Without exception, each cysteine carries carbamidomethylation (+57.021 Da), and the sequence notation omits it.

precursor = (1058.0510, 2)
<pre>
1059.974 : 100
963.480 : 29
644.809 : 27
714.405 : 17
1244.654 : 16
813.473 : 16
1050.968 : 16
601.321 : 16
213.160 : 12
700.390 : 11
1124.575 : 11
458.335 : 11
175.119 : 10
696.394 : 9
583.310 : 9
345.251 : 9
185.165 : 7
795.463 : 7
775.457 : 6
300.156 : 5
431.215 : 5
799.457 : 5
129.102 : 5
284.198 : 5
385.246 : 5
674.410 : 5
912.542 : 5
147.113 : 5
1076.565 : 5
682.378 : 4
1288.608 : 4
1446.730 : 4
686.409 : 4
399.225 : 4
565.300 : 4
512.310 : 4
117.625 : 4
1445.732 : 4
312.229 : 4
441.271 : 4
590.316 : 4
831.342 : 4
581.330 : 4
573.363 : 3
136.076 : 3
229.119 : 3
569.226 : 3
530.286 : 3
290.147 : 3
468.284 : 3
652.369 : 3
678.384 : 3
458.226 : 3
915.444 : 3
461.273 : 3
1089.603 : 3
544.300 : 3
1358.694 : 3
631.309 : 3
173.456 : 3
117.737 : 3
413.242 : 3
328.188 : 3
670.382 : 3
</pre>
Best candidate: IVVEASASNPALPFEEKEGK (prob. 99%)
Modifications: none
Precursor mass error: -1.0 ppm
Cleavages seen: 12 of 19
Precursor neutral mass: 2114.087 Da
Residues the ladder does not order: I1-V2, S6-A7, P10-A11, P13-E15, K17-G19
Peak labels:
y1-H2O+	129.102
y1+	147.113
a2+	185.165
b2+	213.160
internal-VEA	300.156
b3+	312.229
internal-VVE	328.188
internal-VVEA	399.225
b4+	441.271
y4+	461.273
b5+	512.310
y10-H2O++	565.300
b6-H2O+	581.330
y5+	590.316
internal-PFEEK	631.309
b7-H2O+	652.369
b7+	670.382
y8+	963.480
y9+	1076.565
y11+	1244.654
y12+	1358.694
y13+	1445.732
y13+ iso1	1446.730

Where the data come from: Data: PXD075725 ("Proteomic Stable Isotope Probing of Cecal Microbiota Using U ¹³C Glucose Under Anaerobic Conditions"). Conditions of this sample: organism: mouse cecal microbiota; treatment: 100% U-13C glucose labelling; medium: deoxygenated M9 medium with 0.3 g/L sodium thioglycolate; setting: anaerobic incubation. The protease used was trypsin. MS instrument: Orbitrap Fusion Lumos | fragmentation: HCD.